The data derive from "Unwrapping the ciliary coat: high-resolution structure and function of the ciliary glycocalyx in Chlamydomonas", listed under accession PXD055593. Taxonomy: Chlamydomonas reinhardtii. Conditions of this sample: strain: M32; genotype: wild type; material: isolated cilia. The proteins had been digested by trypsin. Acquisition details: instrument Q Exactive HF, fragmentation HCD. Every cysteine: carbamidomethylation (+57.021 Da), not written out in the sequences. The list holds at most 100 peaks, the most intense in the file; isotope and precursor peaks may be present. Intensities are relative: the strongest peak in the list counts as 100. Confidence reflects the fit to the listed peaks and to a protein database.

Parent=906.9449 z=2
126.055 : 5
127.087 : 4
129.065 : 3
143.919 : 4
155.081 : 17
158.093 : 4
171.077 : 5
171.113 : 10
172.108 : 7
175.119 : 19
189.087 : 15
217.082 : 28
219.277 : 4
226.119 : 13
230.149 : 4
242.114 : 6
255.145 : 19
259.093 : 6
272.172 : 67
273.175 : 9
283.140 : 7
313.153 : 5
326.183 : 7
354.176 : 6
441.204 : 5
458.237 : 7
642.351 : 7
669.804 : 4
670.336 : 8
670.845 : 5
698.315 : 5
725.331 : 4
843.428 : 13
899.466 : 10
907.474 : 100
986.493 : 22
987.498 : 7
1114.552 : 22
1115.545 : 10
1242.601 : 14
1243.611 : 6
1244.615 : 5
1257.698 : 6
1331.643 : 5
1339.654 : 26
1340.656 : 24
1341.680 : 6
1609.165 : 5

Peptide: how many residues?
20 residues long.

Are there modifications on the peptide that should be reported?
No.

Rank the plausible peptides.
{"SELGSPGAGASGAEALGEPR": "99%"}

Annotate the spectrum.
y1 = 175.119 | y2 = 272.172 | y4 = 458.237 | y6 = 642.351 | y9 = 899.466 | y10 = 986.493 | y12 = 1114.552 | y14 = 1242.601 | y15 = 1339.654 | y15++ = 670.336 | b2 = 217.082 | y1-NH3 = 158.093 | y2-NH3 = 255.145 | y4-NH3 = 441.204 | a2 = 189.087 | PG-CO internal = 127.087 | GA internal = 129.065 | PG internal = 155.081 | LG internal = 171.113 | PGA internal = 226.119 | GSP internal = 242.114 | PGAG internal = 283.140 | SPGA internal = 313.153 | PGAGA internal = 354.176 | y2 M+1 = 273.175 | y10 M+1 = 987.498 | y14 M+1 = 1243.611 | y14 M+2 = 1244.615 | y15 M+1 = 1340.656

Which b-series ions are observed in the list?
b2.

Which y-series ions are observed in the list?
y1, y2, y4, y6, y9, y10, y12, y14 and y15.

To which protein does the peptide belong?
Kinesin-like protein KLP1 (KLP1, P46870), residues 489 to 508; the same sequence is also encoded elsewhere (other genes: 1).